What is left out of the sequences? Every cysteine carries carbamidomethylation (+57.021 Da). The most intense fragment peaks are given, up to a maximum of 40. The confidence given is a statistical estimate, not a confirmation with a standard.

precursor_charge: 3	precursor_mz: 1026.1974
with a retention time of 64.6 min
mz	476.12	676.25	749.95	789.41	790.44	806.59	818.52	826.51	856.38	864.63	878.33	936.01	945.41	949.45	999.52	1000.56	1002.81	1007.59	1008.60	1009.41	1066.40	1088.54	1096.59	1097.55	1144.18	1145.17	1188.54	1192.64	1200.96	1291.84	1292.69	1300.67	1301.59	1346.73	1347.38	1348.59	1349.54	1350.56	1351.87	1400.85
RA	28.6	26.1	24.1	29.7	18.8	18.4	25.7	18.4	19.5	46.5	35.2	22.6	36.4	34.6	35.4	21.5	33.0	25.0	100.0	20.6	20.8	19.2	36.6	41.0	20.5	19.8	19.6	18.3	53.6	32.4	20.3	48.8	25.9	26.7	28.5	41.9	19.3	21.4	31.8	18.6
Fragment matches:
476.12,y4
676.25,y6 +TV
789.41,y7 +L
945.41,y9 +GV
1188.54,y11 +QD
1348.59,y12 +C
864.63,b16 2+
1008.60,b18 2+ +CQ
1066.40,b19 2+ +D
1200.96,b22 2+ +GVL
1351.87,b25 2+ +TVT
936.01,b17-H2O 2+
856.38,b16-NH3 2+ or b16-H2O 2+
790.44,y7 isotope
1349.54,y12 isotope
Top hit: KFILPENANMEAISAVCQDGVLTVTVEK
Confidence in the match: probable, 90%
Formula: C134H222N34O44S2 | Calculated monoisotopic mass: 3075.5621 Da | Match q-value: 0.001 | Neutral mass: 3075.570 Da | Stretches of unproven order: K1-V16, G20-V21, T23-V24, V26-K28

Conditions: Cleavage enzyme: trypsin. The fragments were produced by CID. The fragment scans are low resolution (about ±0.5 m/z).